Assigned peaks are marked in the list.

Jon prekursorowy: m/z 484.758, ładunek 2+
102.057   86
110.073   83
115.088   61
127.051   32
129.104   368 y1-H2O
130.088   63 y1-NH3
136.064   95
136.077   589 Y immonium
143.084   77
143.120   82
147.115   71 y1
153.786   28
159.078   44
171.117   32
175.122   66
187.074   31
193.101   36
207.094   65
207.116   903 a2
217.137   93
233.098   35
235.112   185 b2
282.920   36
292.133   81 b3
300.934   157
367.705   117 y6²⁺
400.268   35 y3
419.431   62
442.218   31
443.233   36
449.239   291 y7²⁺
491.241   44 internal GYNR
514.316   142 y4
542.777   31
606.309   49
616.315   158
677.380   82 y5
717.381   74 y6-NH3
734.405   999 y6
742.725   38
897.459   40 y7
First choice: AYGYNRPK
P(correct): 99%
Other candidates: none found
Formula: C44H65N13O12; Explained intensity: 73%; Backbone bonds with an ion: 6 of 7; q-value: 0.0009; Precursor neutral mass: 967.501 Da

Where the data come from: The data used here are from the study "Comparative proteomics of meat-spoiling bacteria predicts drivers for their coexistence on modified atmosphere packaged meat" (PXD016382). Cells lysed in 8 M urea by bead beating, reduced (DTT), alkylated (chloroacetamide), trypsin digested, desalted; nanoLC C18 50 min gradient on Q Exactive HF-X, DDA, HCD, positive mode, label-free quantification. Experimental condition: material: bacterial cells; medium: meat simulation medium; time: exponential growth phase. Proteins were proteolysed with trypsin. For these measurements the instrument was Q Exactive HF-X and fragmentation was done by HCD.